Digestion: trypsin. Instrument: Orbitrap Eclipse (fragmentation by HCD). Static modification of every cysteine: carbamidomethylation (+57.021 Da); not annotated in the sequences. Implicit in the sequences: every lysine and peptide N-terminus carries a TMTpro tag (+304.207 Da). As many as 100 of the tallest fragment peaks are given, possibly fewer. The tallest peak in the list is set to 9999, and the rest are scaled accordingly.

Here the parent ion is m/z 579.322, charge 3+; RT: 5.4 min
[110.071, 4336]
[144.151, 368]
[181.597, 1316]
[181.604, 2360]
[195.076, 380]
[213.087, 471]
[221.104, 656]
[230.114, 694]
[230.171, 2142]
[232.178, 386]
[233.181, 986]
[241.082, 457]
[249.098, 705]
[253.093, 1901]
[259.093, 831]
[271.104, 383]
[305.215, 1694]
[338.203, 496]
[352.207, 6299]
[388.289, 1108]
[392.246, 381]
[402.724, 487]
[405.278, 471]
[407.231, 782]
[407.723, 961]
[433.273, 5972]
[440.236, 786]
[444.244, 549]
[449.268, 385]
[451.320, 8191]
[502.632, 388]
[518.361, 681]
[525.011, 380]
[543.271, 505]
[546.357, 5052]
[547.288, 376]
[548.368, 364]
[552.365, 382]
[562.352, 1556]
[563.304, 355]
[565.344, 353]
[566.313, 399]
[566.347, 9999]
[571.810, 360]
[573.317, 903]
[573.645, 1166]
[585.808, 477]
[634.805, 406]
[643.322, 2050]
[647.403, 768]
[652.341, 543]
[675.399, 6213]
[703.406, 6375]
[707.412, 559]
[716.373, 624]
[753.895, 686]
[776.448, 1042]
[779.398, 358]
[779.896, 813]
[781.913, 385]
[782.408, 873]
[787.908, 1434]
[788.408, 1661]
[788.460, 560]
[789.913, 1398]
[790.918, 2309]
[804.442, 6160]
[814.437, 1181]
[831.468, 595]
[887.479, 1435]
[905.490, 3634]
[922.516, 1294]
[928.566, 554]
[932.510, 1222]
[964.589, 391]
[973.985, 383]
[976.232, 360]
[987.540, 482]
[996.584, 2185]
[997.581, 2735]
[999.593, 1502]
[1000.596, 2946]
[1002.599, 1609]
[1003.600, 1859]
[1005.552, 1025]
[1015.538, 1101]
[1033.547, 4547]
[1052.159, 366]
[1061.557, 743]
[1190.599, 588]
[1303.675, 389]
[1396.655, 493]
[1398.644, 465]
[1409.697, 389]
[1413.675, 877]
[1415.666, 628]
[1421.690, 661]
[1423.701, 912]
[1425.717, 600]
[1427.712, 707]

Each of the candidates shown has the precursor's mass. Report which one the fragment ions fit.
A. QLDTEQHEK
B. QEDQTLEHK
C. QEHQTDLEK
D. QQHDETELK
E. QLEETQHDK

Answer: E (QLEETQHDK).

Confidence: firm
Fragment assignments:
110.071 → Imm-H
230.114 → int TQ
241.082 → int EE-H2O
253.093 → int HD
259.093 → int EE
305.215 → tag ion
352.207 → y3++
405.278 → a1+
407.231 → y4-H2O++
407.723 → y4-NH3++
433.273 → b1+
451.320 → y1+
518.361 → a2+
546.357 → b2+
566.347 → y2+
573.317 → parent-H2O+++
573.645 → parent-NH3+++
585.808 → b7++
634.805 → b8-NH3++
643.322 → b8++
647.403 → a3+
652.341 → y8++
675.399 → b3+
703.406 → y3+
776.448 → a4+
804.442 → b4+
814.437 → y4-NH3+
831.468 → y4+
887.479 → b5-H2O+
905.490 → b5+
932.510 → y5+
1005.552 → a6+
1015.538 → b6-H2O+
1033.547 → b6+
1061.557 → y6+
1190.599 → y7+
1303.675 → y8+